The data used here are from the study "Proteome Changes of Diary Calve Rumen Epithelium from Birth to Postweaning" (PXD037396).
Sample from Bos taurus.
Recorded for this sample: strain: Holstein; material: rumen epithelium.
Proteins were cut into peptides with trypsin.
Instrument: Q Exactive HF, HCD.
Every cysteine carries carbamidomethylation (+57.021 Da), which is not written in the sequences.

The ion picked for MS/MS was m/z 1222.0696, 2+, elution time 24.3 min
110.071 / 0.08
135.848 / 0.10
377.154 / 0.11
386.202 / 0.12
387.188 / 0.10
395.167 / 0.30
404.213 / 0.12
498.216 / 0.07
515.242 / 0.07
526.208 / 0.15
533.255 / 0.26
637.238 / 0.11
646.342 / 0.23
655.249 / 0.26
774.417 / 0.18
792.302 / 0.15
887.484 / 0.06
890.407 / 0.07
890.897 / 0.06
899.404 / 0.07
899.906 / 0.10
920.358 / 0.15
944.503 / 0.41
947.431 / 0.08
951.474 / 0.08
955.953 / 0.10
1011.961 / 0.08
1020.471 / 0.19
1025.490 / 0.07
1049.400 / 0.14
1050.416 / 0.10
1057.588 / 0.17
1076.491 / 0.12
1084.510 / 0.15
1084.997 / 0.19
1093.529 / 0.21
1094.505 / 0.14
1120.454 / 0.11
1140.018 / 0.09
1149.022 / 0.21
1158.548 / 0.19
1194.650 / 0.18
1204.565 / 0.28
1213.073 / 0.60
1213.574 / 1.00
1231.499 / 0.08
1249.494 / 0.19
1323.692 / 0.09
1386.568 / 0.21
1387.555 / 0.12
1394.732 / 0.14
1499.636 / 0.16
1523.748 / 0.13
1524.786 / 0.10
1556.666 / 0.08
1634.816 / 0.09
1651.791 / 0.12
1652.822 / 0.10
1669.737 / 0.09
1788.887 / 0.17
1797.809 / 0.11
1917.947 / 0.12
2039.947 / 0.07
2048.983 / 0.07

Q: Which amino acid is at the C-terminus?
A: It is lysine (K).

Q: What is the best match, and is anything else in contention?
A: EQHMEHQEAEHLGLQLEQEK
Conf.: 99%

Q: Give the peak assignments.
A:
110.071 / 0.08 [H immonium]
135.848 / 0.10 [none]
377.154 / 0.11 [b3-H2O]
386.202 / 0.12 [y3-H2O]
387.188 / 0.10 [y3-NH3]
395.167 / 0.30 [b3]
404.213 / 0.12 [y3]
498.216 / 0.07 [a4]
515.242 / 0.07 [y4-H2O]
526.208 / 0.15 [b4]
533.255 / 0.26 [y4]
637.238 / 0.11 [b5-H2O]
646.342 / 0.23 [y5]
655.249 / 0.26 [b5]
774.417 / 0.18 [none]
792.302 / 0.15 [b6]
887.484 / 0.06 [y7]
890.407 / 0.07 [b15-H2O 2+]
890.897 / 0.06 [b15-NH3 2+]
899.404 / 0.07 [b15 2+]
899.906 / 0.10 [b15 2+ iso1]
920.358 / 0.15 [b7]
944.503 / 0.41 [y8]
947.431 / 0.08 [b16-NH3 2+]
951.474 / 0.08 [none]
955.953 / 0.10 [b16 2+]
1011.961 / 0.08 [b17-NH3 2+]
1020.471 / 0.19 [b17 2+]
1025.490 / 0.07 [none]
1049.400 / 0.14 [b8]
1050.416 / 0.10 [none]
1057.588 / 0.17 [y9]
1076.491 / 0.12 [none]
1084.510 / 0.15 [b18 2+]
1084.997 / 0.19 [y18-NH3 2+]
1093.529 / 0.21 [y18 2+]
1094.505 / 0.14 [none]
1120.454 / 0.11 [b9]
1140.018 / 0.09 [b19-H2O 2+]
1149.022 / 0.21 [b19 2+]
1158.548 / 0.19 [none]
1194.650 / 0.18 [y10]
1204.565 / 0.28 [none]
1213.073 / 0.60 [precursor-H2O 2+]
1213.574 / 1.00 [precursor-NH3 2+]
1231.499 / 0.08 [b10-H2O]
1249.494 / 0.19 [b10]
1323.692 / 0.09 [y11]
1386.568 / 0.21 [b11]
1387.555 / 0.12 [none]
1394.732 / 0.14 [y12]
1499.636 / 0.16 [b12]
1523.748 / 0.13 [y13]
1524.786 / 0.10 [none]
1556.666 / 0.08 [b13]
1634.816 / 0.09 [y14-NH3]
1651.791 / 0.12 [none]
1652.822 / 0.10 [none]
1669.737 / 0.09 [b14]
1788.887 / 0.17 [y15]
1797.809 / 0.11 [b15]
1917.947 / 0.12 [y16]
2039.947 / 0.07 [b17]
2048.983 / 0.07 [y17]